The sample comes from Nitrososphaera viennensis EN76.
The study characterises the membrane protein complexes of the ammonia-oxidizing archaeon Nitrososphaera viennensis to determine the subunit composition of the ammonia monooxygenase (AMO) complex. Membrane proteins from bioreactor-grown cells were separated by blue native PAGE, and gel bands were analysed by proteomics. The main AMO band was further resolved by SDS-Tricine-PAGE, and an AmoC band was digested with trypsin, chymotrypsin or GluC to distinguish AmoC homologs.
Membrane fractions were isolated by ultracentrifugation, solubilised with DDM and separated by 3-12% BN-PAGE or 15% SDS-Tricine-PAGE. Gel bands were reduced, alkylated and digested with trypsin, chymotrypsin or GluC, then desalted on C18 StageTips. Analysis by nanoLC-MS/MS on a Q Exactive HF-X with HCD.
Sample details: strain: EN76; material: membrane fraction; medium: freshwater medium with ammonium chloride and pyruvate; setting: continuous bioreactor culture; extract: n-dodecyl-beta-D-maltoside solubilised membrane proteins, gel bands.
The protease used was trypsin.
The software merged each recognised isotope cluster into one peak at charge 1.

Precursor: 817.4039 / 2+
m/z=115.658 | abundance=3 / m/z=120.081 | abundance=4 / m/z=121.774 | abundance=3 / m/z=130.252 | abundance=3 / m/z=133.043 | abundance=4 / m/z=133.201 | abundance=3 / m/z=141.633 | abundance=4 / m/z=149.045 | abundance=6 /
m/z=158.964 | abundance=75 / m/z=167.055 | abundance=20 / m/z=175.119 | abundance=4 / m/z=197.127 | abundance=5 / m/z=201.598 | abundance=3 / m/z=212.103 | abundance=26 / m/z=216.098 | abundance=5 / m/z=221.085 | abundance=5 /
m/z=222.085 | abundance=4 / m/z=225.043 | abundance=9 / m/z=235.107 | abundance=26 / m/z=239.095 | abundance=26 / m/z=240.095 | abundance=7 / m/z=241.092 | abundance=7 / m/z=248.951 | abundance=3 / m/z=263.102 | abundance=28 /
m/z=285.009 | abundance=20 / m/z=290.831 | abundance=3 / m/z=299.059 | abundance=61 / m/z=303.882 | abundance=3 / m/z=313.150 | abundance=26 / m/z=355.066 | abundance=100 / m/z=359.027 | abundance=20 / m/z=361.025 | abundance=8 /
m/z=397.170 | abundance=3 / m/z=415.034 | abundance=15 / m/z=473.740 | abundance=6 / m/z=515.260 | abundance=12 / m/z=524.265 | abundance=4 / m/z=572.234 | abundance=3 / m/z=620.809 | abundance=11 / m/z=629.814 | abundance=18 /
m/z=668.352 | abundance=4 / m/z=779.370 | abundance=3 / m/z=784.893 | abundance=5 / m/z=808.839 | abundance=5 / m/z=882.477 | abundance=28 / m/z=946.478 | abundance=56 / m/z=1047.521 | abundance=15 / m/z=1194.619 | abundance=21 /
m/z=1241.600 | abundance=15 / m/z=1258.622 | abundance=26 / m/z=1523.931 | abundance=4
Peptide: DFLPNTPTLM(+15.99)NAGAR [probable]
Modifications: oxidation on M10
Calculated mass: 1632.7930 Da
Precursor error: +0.2 ppm
Backbone bonds with an ion: 5 of 14
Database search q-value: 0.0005
Measured neutral mass: 1632.793 Da
Matched peaks: 175.12 is y(1) +R; 946.48 is y(9); 473.74 is y(9)^2; 1047.52 is y(10) +T; 524.27 is y(10)^2; 1258.62 is y(12) +PN; 629.81 is y(12)^2; 263.10 is b(2) +DF; 882.48 is y(9)-CH4SO; 515.26 is y(10)-H2O^2; 1194.62 is y(12)-CH4SO; 1241.60 is y(12)-NH3; 620.81 is y(12)-H2O^2; 235.11 is a(2); 313.15 is int PNT; 120.08 is imm(F)